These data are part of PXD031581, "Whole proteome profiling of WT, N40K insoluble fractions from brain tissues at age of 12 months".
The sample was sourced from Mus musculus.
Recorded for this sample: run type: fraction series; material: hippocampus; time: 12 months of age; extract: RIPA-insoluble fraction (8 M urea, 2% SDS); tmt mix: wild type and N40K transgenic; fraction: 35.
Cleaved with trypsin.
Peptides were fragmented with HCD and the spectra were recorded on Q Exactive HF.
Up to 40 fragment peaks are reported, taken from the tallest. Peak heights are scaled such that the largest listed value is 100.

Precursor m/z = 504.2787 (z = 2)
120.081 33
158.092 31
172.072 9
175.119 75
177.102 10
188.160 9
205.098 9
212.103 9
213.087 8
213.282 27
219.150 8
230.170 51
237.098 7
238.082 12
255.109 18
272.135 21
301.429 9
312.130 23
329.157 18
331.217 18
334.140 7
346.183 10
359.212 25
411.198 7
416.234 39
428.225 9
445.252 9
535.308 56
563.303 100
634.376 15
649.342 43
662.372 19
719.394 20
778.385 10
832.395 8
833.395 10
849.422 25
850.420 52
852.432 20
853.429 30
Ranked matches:
- (+229.16)-EGFVGNR (prob. 99%)
Chemical formula: C41[13C]4H71N12[15N]O13
Error: +2.9 ppm
Explained intensity: 67%
Backbone bonds with an ion: 6 of 6
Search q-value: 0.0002
Protein match: Laminin subunit gamma-1 (Lamc1, P02468)
Organism: Mus musculus
Order not shown by the fragments: none
Peak assignments:
120.081	F immonium
158.092	y1-NH3
172.072	GN internal
175.119	y1
177.102	GF-CO internal
205.098	GF internal
230.170	intact tag
272.135	y2-NH3
329.157	y3-NH3
331.217	a1
346.183	y3
359.212	b1
416.234	b2
428.225	y4-NH3
445.252	y4
535.308	a3
563.303	b3
634.376	a4
649.342	y6
662.372	b4
719.394	b5